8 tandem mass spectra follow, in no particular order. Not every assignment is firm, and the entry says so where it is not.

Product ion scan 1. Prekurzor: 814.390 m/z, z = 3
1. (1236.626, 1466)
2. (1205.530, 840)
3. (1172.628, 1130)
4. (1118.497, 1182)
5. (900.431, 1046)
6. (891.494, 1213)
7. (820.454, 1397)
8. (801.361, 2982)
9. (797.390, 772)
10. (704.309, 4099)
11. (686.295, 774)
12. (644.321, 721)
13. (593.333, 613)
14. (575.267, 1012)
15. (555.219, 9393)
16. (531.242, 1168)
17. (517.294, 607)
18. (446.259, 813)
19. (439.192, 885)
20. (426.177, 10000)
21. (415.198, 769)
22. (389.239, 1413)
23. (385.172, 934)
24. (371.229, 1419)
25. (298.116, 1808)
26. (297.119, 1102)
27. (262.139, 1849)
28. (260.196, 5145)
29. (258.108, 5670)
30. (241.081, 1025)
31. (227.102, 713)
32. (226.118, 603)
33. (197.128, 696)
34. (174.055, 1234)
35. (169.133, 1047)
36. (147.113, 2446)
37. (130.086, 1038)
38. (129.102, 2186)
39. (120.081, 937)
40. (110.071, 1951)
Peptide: HQHTAEPVW(diox)SPTM(ox)AGGLFAIDK
Conf.: 90%
Intensity explained: 41%
Stretches of unproven order: H1-A5, P11-M13, G15-L17, A19-I20
Interpreted peaks:
1. (1236.626, 1466) y12
2. (1205.530, 840) b10
3. (1172.628, 1130) y12-CH4SO
4. (1118.497, 1182) b9
5. (900.431, 1046) b8
6. (891.494, 1213) y9
7. (820.454, 1397) y8
8. (801.361, 2982) b7
9. (797.390, 772) ?
10. (704.309, 4099) b6
11. (686.295, 774) b6-H2O
12. (644.321, 721) ?
13. (593.333, 613) y5
14. (575.267, 1012) b5
15. (555.219, 9393) ?
16. (531.242, 1168) ?
17. (517.294, 607) ?
18. (446.259, 813) y4
19. (439.192, 885) int(HTAE)
20. (426.177, 10000) ?
21. (415.198, 769) int(PVW(diox))
22. (389.239, 1413) ?
23. (385.172, 934) b3-H2O
24. (371.229, 1419) ?
25. (298.116, 1808) ?
26. (297.119, 1102) ?
27. (262.139, 1849) y2
28. (260.196, 5145) ?
29. (258.108, 5670) ?
30. (241.081, 1025) ?
31. (227.102, 713) ?
32. (226.118, 603) ?
33. (197.128, 696) ?
34. (174.055, 1234) ?
35. (169.133, 1047) ?
36. (147.113, 2446) y1
37. (130.086, 1038) y1-NH3
38. (129.102, 2186) y1-H2O
39. (120.081, 937) immonium F
40. (110.071, 1951) immonium H

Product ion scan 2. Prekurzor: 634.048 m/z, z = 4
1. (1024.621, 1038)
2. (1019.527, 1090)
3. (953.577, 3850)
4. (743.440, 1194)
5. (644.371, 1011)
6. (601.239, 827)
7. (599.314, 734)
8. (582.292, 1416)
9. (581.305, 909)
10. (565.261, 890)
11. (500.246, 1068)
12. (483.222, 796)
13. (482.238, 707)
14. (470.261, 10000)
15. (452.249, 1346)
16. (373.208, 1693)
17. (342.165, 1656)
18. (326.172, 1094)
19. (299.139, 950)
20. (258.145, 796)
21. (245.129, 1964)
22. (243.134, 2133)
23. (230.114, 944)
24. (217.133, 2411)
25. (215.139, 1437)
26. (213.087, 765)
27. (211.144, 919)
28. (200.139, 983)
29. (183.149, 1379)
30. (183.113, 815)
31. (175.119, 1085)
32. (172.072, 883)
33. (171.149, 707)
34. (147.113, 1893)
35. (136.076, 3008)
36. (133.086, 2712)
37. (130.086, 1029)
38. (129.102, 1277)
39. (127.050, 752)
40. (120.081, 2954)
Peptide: GNTQVVVPFLTESYSSSQDPPEK, carrying an aluminium ion in place of three protons (+23.958 Da) at an undetermined site
Conf.: 40%
Interpreted peaks:
1. (1024.621, 1038) ?
2. (1019.527, 1090) ?
3. (953.577, 3850) ?
4. (743.440, 1194) ?
5. (644.371, 1011) ?
6. (601.239, 827) ?
7. (599.314, 734) b6
8. (582.292, 1416) b6-NH3
9. (581.305, 909) b6-H2O
10. (565.261, 890) ?
11. (500.246, 1068) b5
12. (483.222, 796) b5-NH3
13. (482.238, 707) b5-H2O
14. (470.261, 10000) y4
15. (452.249, 1346) y4-H2O
16. (373.208, 1693) y3
17. (342.165, 1656) ?
18. (326.172, 1094) ?
19. (299.139, 950) ?
20. (258.145, 796) y2-H2O
21. (245.129, 1964) int(PF)
22. (243.134, 2133) ?
23. (230.114, 944) int(TQ)
24. (217.133, 2411) int(PF-CO)
25. (215.139, 1437) int(LT)
26. (213.087, 765) ?
27. (211.144, 919) ?
28. (200.139, 983) ?
29. (183.149, 1379) ?
30. (183.113, 815) ?
31. (175.119, 1085) ?
32. (172.072, 883) b2
33. (171.149, 707) ?
34. (147.113, 1893) y1
35. (136.076, 3008) immonium Y
36. (133.086, 2712) ?
37. (130.086, 1029) y1-NH3
38. (129.102, 1277) y1-H2O
39. (127.050, 752) ?
40. (120.081, 2954) immonium F

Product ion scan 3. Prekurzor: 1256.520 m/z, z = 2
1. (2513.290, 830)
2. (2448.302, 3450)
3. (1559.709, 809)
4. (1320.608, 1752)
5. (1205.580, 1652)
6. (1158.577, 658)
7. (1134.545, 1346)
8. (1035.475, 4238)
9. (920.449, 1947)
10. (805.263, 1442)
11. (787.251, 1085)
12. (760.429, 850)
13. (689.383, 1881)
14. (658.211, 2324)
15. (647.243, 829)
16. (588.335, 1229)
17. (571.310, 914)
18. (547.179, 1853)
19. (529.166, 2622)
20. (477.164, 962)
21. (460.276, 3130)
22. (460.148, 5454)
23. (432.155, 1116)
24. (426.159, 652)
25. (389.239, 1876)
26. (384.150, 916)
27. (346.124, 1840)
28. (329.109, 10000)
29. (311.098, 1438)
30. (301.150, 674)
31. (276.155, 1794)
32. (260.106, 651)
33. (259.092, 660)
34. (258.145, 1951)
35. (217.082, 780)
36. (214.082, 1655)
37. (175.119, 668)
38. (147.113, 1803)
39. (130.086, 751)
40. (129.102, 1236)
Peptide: (fo)-NADMSEEMQQDAVDC(cam)ATQALEK
Conf.: 90%
Intensity explained: 88%
Stretches of unproven order: N1-A2, M8-Q10, C15-A16
Interpreted peaks:
1. (2513.290, 830) ?
2. (2448.302, 3450) ?
3. (1559.709, 809) y14-NH3
4. (1320.608, 1752) y12
5. (1205.580, 1652) y11
6. (1158.577, 658) ?
7. (1134.545, 1346) y10
8. (1035.475, 4238) y9
9. (920.449, 1947) y8
10. (805.263, 1442) b7
11. (787.251, 1085) b7-H2O
12. (760.429, 850) ?
13. (689.383, 1881) y6
14. (658.211, 2324) b6-H2O
15. (647.243, 829) ?
16. (588.335, 1229) y5
17. (571.310, 914) y5-NH3
18. (547.179, 1853) b5
19. (529.166, 2622) b5-H2O
20. (477.164, 962) int(MSEE)
21. (460.276, 3130) y4
22. (460.148, 5454) b4
23. (432.155, 1116) a4
24. (426.159, 652) ?
25. (389.239, 1876) y3
26. (384.150, 916) ?
27. (346.124, 1840) int(SEE)
28. (329.109, 10000) b3
29. (311.098, 1438) b3-H2O
30. (301.150, 674) int(ATQ)
31. (276.155, 1794) y2
32. (260.106, 651) int(MQ)
33. (259.092, 660) int(EE)
34. (258.145, 1951) y2-H2O
35. (217.082, 780) int(SE)
36. (214.082, 1655) b2
37. (175.119, 668) ?
38. (147.113, 1803) y1
39. (130.086, 751) y1-NH3
40. (129.102, 1236) y1-H2O

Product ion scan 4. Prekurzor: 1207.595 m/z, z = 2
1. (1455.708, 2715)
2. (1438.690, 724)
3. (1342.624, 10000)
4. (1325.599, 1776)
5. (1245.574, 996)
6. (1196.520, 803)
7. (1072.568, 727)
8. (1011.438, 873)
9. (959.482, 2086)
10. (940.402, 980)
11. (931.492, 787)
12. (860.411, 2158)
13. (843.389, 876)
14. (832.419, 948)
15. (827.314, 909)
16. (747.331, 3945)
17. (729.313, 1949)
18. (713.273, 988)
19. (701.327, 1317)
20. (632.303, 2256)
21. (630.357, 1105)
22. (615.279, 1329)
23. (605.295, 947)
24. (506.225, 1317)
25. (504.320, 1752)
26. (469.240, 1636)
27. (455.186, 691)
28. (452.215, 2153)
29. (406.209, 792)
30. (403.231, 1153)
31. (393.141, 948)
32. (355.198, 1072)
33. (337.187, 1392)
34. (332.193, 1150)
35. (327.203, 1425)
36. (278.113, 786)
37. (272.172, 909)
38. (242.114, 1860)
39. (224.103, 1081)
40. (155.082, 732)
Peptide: PGSINYDLVLPGGNEEENLANAK
Conf.: 99%
Intensity explained: 80%
Stretches of unproven order: P1-G2, G12-E17, N18-L19, N21-K23
Interpreted peaks:
1. (1455.708, 2715) y14
2. (1438.690, 724) y14-NH3
3. (1342.624, 10000) y13
4. (1325.599, 1776) y13-NH3
5. (1245.574, 996) y12
6. (1196.520, 803) ?
7. (1072.568, 727) b10
8. (1011.438, 873) ?
9. (959.482, 2086) b9
10. (940.402, 980) ?
11. (931.492, 787) a9
12. (860.411, 2158) b8
13. (843.389, 876) b8-NH3
14. (832.419, 948) a8
15. (827.314, 909) ?
16. (747.331, 3945) b7
17. (729.313, 1949) ?
18. (713.273, 988) ?
19. (701.327, 1317) ?
20. (632.303, 2256) b6
21. (630.357, 1105) y6
22. (615.279, 1329) b6-NH3
23. (605.295, 947) ?
24. (506.225, 1317) int(INYD)
25. (504.320, 1752) ?
26. (469.240, 1636) b5
27. (455.186, 691) int(PGGNE)
28. (452.215, 2153) b5-NH3
29. (406.209, 792) ?
30. (403.231, 1153) y4
31. (393.141, 948) int(NYD)
32. (355.198, 1072) b4
33. (337.187, 1392) b4-H2O
34. (332.193, 1150) y3
35. (327.203, 1425) a4
36. (278.113, 786) int(NY)
37. (272.172, 909) ?
38. (242.114, 1860) b3
39. (224.103, 1081) b3-H2O
40. (155.082, 732) b2

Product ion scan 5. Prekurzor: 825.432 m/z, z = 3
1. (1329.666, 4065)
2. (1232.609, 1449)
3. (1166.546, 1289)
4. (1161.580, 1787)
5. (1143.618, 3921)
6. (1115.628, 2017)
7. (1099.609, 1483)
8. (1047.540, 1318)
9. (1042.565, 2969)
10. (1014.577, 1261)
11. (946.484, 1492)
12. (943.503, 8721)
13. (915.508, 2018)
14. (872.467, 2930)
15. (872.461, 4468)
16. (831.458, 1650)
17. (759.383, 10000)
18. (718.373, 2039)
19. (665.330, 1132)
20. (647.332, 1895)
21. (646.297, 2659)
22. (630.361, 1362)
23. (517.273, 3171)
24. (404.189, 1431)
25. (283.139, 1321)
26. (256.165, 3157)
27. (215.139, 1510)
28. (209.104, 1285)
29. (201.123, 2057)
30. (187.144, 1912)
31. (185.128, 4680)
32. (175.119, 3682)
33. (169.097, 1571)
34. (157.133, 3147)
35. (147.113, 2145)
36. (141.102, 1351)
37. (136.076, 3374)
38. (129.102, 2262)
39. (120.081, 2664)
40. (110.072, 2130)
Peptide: RESC(cam)LILAVTPANTDLANSDALK with an M+2 precursor
Conf.: 99%
Intensity explained: 69%
Stretches of unproven order: R1-L5, N18-L22
Interpreted peaks:
1. (1329.666, 4065) y13
2. (1232.609, 1449) y12
3. (1166.546, 1289) ?
4. (1161.580, 1787) y11
5. (1143.618, 3921) b10
6. (1115.628, 2017) a10
7. (1099.609, 1483) ?
8. (1047.540, 1318) y10
9. (1042.565, 2969) b9
10. (1014.577, 1261) a9
11. (946.484, 1492) y9
12. (943.503, 8721) b8
13. (915.508, 2018) a8
14. (872.467, 2930) b7
15. (872.461, 4468) ?
16. (831.458, 1650) y8
17. (759.383, 10000) b6
18. (718.373, 2039) y7
19. (665.330, 1132) y13++
20. (647.332, 1895) y6
21. (646.297, 2659) b5
22. (630.361, 1362) ?
23. (517.273, 3171) ?
24. (404.189, 1431) ?
25. (283.139, 1321) int(PAN)
26. (256.165, 3157) ?
27. (215.139, 1510) ?
28. (209.104, 1285) ?
29. (201.123, 2057) int(VT)
30. (187.144, 1912) ?
31. (185.128, 4680) int(LA)
32. (175.119, 3682) ?
33. (169.097, 1571) int(PA)
34. (157.133, 3147) int(LA-CO)
35. (147.113, 2145) y1
36. (141.102, 1351) int(PA-CO)
37. (136.076, 3374) ?
38. (129.102, 2262) y1-H2O
39. (120.081, 2664) ?
40. (110.072, 2130) ?

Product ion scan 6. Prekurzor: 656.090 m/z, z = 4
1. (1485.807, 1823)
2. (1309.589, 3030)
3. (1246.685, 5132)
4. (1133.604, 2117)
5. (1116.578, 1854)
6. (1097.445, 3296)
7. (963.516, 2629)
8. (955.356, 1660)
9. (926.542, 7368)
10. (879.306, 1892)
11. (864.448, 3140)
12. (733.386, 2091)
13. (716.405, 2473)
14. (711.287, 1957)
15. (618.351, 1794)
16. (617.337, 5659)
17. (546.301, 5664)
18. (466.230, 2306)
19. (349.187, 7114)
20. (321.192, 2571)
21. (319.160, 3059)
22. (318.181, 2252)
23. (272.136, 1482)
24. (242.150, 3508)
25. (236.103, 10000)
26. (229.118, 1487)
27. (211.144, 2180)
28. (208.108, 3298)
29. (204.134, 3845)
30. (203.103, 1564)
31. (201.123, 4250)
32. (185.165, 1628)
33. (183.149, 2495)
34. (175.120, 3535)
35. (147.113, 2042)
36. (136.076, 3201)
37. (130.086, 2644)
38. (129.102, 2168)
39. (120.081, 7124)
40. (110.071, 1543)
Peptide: TTIQDQDELSSLLQVPLVAGTVNR with an aluminium ion in place of three protons (+23.958 Da); the site is not settled
Conf.: 40%
Interpreted peaks:
1. (1485.807, 1823) ?
2. (1309.589, 3030) ?
3. (1246.685, 5132) ?
4. (1133.604, 2117) ?
5. (1116.578, 1854) ?
6. (1097.445, 3296) ?
7. (963.516, 2629) ?
8. (955.356, 1660) b8
9. (926.542, 7368) y9
10. (879.306, 1892) ?
11. (864.448, 3140) ?
12. (733.386, 2091) ?
13. (716.405, 2473) y7
14. (711.287, 1957) b6
15. (618.351, 1794) ?
16. (617.337, 5659) y6
17. (546.301, 5664) y5
18. (466.230, 2306) ?
19. (349.187, 7114) ?
20. (321.192, 2571) ?
21. (319.160, 3059) ?
22. (318.181, 2252) ?
23. (272.136, 1482) y2-NH3
24. (242.150, 3508) ?
25. (236.103, 10000) ?
26. (229.118, 1487) ?
27. (211.144, 2180) ?
28. (208.108, 3298) ?
29. (204.134, 3845) ?
30. (203.103, 1564) b2
31. (201.123, 4250) ?
32. (185.165, 1628) ?
33. (183.149, 2495) ?
34. (175.120, 3535) y1
35. (147.113, 2042) ?
36. (136.076, 3201) ?
37. (130.086, 2644) ?
38. (129.102, 2168) ?
39. (120.081, 7124) ?
40. (110.071, 1543) ?

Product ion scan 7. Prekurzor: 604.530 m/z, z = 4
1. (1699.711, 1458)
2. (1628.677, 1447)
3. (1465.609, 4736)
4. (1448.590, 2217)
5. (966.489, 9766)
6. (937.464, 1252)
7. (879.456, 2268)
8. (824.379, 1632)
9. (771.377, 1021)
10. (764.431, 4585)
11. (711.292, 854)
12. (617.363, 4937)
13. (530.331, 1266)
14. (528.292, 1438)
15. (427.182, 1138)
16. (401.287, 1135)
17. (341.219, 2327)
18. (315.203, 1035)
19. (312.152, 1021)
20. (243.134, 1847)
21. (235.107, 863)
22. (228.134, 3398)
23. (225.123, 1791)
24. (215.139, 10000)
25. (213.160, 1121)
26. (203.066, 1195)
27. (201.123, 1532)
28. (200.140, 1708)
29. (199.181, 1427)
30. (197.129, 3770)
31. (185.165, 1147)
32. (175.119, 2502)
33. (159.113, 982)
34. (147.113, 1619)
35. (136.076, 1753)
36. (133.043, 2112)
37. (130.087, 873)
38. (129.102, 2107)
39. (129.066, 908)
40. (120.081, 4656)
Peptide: QVC(cam)VVPVGPNFDDYAVQVNEK with a calcium ion in place of two protons (+37.947 Da); the site is not settled
Conf.: 40%
Interpreted peaks:
1. (1699.711, 1458) b15
2. (1628.677, 1447) b14
3. (1465.609, 4736) b13
4. (1448.590, 2217) b13-NH3
5. (966.489, 9766) ?
6. (937.464, 1252) ?
7. (879.456, 2268) ?
8. (824.379, 1632) ?
9. (771.377, 1021) ?
10. (764.431, 4585) ?
11. (711.292, 854) ?
12. (617.363, 4937) ?
13. (530.331, 1266) ?
14. (528.292, 1438) ?
15. (427.182, 1138) ?
16. (401.287, 1135) ?
17. (341.219, 2327) ?
18. (315.203, 1035) ?
19. (312.152, 1021) ?
20. (243.134, 1847) ?
21. (235.107, 863) ?
22. (228.134, 3398) b2
23. (225.123, 1791) ?
24. (215.139, 10000) ?
25. (213.160, 1121) ?
26. (203.066, 1195) ?
27. (201.123, 1532) ?
28. (200.140, 1708) a2
29. (199.181, 1427) ?
30. (197.129, 3770) ?
31. (185.165, 1147) ?
32. (175.119, 2502) ?
33. (159.113, 982) ?
34. (147.113, 1619) y1
35. (136.076, 1753) immonium Y
36. (133.043, 2112) immonium C(cam)
37. (130.087, 873) y1-NH3
38. (129.102, 2107) y1-H2O
39. (129.066, 908) ?
40. (120.081, 4656) immonium F

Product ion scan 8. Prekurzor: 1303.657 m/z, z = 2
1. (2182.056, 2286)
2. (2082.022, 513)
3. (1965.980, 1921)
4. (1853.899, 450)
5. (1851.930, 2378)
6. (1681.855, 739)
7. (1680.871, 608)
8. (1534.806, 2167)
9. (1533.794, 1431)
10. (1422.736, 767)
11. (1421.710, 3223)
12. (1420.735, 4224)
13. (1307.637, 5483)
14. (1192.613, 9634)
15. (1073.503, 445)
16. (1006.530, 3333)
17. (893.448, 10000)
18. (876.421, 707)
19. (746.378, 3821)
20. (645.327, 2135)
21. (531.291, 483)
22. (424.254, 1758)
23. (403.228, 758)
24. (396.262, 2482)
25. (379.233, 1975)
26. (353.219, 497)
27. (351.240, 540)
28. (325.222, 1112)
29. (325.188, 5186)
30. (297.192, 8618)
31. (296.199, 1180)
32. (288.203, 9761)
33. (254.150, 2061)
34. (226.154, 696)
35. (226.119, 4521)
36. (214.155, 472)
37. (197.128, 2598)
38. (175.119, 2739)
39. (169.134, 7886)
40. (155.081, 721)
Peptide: AGPVVTDNGNFILDWIFTNQDLR with an M+1 precursor
Conf.: 99%
Intensity explained: 90%
Stretches of unproven order: A1-P3, T6-D7, G9-N10
Interpreted peaks:
1. (2182.056, 2286) y18
2. (2082.022, 513) ?
3. (1965.980, 1921) y16
4. (1853.899, 450) ?
5. (1851.930, 2378) y15
6. (1681.855, 739) ?
7. (1680.871, 608) y13
8. (1534.806, 2167) y12 isotope
9. (1533.794, 1431) y12
10. (1422.736, 767) ?
11. (1421.710, 3223) ?
12. (1420.735, 4224) y11
13. (1307.637, 5483) y10
14. (1192.613, 9634) y9
15. (1073.503, 445) ?
16. (1006.530, 3333) y8
17. (893.448, 10000) y7
18. (876.421, 707) y7-NH3
19. (746.378, 3821) y6
20. (645.327, 2135) y5
21. (531.291, 483) y4
22. (424.254, 1758) b5
23. (403.228, 758) y3
24. (396.262, 2482) a5
25. (379.233, 1975) ?
26. (353.219, 497) int(GPVV)
27. (351.240, 540) ?
28. (325.222, 1112) ?
29. (325.188, 5186) b4
30. (297.192, 8618) a4
31. (296.199, 1180) int(PVV)
32. (288.203, 9761) y2
33. (254.150, 2061) int(GPV)
34. (226.154, 696) ?
35. (226.119, 4521) b3
36. (214.155, 472) ?
37. (197.128, 2598) int(PV)
38. (175.119, 2739) y1
39. (169.134, 7886) int(PV-CO)
40. (155.081, 721) int(GP)

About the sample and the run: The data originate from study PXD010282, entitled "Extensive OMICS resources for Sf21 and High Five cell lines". Species in the dataset: Spodoptera frugiperda and Trichoplusia ni. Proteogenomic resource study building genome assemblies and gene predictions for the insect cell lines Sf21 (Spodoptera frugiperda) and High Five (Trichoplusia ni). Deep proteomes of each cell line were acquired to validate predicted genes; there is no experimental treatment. The peptides come from proteins digested with trypsin. Fragment peaks have been charge-reduced to 1+ wherever their charge could be determined.